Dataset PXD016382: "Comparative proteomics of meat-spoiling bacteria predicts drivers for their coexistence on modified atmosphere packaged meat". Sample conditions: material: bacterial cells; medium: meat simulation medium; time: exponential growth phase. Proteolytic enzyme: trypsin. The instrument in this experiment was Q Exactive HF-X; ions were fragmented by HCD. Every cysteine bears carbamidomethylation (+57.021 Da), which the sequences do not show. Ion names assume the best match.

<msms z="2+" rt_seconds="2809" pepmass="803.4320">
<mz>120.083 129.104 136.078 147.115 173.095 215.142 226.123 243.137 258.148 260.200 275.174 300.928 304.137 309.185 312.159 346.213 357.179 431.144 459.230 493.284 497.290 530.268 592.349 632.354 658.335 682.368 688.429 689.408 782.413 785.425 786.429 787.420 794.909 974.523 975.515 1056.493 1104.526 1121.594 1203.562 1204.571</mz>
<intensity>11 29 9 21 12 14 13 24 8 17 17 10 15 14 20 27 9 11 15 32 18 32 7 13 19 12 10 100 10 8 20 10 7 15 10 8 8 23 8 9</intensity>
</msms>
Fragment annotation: 147.115 -> y1 | 260.200 -> y2 | 974.523 -> y8 | 1121.594 -> y9 | 682.368 -> y11^2 | 243.137 -> b2 | 357.179 -> b3 | 632.354 -> b5 | 1104.526 -> b9 | 129.104 -> y1-18 | 215.142 -> a2 | 794.909 -> parent-17^2 | 120.083 -> imm. F
Peptide call: IENKFEDVEIEIK
Est. probability: 99%
PTMs: none; Elemental formula: C72H116N16O25; Calculated monoisotopic mass: 1604.8298 Da; Precursor mass error: +12.3 ppm; Share of listed intensity explained: 30%; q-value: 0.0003